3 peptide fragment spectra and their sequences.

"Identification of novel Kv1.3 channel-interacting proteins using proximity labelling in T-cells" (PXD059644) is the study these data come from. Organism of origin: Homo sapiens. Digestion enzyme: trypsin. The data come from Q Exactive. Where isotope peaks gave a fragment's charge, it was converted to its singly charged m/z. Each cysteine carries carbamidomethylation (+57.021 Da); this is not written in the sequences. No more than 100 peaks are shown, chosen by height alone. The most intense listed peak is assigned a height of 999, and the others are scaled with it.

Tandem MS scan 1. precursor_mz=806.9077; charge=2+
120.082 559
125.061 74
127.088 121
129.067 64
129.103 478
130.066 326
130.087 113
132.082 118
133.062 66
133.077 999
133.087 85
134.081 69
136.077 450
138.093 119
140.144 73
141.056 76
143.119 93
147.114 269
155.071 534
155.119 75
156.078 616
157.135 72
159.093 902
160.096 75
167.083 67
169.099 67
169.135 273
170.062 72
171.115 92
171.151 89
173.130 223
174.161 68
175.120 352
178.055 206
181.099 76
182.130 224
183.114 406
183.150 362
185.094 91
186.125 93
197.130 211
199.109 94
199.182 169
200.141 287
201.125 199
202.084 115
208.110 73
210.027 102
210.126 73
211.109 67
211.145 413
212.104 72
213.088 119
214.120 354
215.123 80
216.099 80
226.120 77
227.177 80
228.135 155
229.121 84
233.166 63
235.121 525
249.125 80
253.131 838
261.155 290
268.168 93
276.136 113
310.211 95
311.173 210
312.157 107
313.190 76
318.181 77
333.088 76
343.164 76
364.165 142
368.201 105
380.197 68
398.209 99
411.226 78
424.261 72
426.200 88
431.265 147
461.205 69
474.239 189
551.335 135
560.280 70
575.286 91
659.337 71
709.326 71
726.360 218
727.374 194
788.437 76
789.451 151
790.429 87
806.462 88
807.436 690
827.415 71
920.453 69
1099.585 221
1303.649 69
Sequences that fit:
1. LPVNSFQTPTFQPH, probability 99%
Modifications: none
Marked peaks: y1 +H at 156.078, y2 +P at 253.131, y6 at 726.360, y7 +T at 827.415, b2 +LP at 211.145, b3 +V at 310.211, b4 +N at 424.261, y2-H2O at 235.121, y3-NH3 at 364.165, y6-NH3 at 709.326, a2 at 183.150, int(PVN) at 311.173, int(PVNS) at 398.209, int(FQTP) at 474.239, F immonium at 120.082

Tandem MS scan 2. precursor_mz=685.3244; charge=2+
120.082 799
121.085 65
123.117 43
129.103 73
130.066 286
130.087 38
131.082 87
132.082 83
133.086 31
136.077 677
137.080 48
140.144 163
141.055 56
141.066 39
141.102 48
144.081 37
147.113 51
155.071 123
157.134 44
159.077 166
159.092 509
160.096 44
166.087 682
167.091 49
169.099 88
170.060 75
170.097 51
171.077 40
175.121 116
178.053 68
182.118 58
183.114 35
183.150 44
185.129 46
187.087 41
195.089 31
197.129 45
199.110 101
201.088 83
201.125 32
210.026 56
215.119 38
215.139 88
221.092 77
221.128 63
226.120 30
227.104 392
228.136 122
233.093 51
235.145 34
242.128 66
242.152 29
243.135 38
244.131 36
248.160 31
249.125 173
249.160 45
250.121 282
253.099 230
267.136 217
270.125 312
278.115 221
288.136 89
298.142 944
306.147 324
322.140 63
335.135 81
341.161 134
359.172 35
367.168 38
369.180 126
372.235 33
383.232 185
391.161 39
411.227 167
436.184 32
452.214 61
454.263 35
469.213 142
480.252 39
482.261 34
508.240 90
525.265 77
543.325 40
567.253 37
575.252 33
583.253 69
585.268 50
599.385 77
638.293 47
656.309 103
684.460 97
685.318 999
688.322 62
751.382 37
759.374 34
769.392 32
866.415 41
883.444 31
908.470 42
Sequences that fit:
1. WTAPEAINYGTF, probability 99%
Modifications: none
Marked peaks: y1 +F at 166.087, y2 +T at 267.136, b2 +WT at 288.136, b3 +A at 359.172, b5 +PE at 585.268, b6 +A at 656.309, b7 +I at 769.392, b8 +N at 883.444, y2-H2O at 249.125, y3-H2O at 306.147, y4-H2O at 469.213, y5-H2O at 583.253, b2-H2O at 270.125, b3-H2O at 341.161, b5-H2O at 567.253, b6-H2O at 638.293, b7-H2O at 751.382, b8-NH3 at 866.415, int(GT-CO) at 131.082, int(GT-H2O) at 141.066, int(AP-CO) at 141.102, int(AI-CO) at 157.134, int(GT) at 159.077, int(AP) at 169.099, int(AI) at 185.129, int(PE-CO) at 199.110, int(EA) at 201.088, int(YG) at 221.092, int(PE) at 227.104, int(IN) at 228.136, int(NY-CO) at 250.121, int(NY) at 278.115, int(APE) at 298.142, int(YGT) at 322.140, int(NYG) at 335.135, int(APEA) at 369.180, int(PEAI) at 411.227, int(NYGT) at 436.184, F immonium at 120.082, Y immonium at 136.077, W immonium at 159.092, F immonium iso1 at 121.085, Y immonium iso1 at 137.080, W immonium iso1 at 160.096, y1 iso1 at 167.091

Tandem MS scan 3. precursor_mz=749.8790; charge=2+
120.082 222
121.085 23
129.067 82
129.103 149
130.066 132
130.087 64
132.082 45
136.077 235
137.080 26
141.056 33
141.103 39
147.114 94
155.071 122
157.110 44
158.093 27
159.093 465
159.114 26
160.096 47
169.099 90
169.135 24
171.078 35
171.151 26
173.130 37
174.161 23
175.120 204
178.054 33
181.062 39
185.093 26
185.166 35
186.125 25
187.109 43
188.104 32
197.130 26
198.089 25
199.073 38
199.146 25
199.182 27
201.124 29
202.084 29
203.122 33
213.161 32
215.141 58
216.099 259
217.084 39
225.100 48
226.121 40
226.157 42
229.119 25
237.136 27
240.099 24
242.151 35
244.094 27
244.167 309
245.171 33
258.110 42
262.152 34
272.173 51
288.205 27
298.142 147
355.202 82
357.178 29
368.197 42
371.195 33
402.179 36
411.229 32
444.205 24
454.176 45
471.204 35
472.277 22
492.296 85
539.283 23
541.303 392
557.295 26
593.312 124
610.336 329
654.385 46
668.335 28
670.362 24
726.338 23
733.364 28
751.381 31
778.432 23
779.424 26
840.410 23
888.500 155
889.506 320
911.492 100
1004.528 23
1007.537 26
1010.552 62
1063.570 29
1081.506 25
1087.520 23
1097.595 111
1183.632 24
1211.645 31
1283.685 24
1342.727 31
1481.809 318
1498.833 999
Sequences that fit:
1. TNWSVEQLPAEPK, probability 99%
Modifications: none
Marked peaks: y1 +K at 147.114, y2 +P at 244.167, y5 +PAE at 541.303, y6 +L at 654.385, y8 +EQ at 911.492, y9 +V at 1010.552, y10 +S at 1097.595, y11 +W at 1283.685, b2 +TN at 216.099, b3 +W at 402.179, y1-H2O at 129.103, y1-NH3 at 130.087, y2-H2O at 226.157, y3-H2O at 355.202, b2-H2O at 198.089, b2-NH3 at 199.073, b4-H2O at 471.204, a2 at 188.104, int(PAE) at 298.142, int(VEQ) at 357.178, int(EQL) at 371.195, int(LPAE) at 411.229, W immonium at 159.093, W immonium iso1 at 160.096, y2 iso1 at 245.171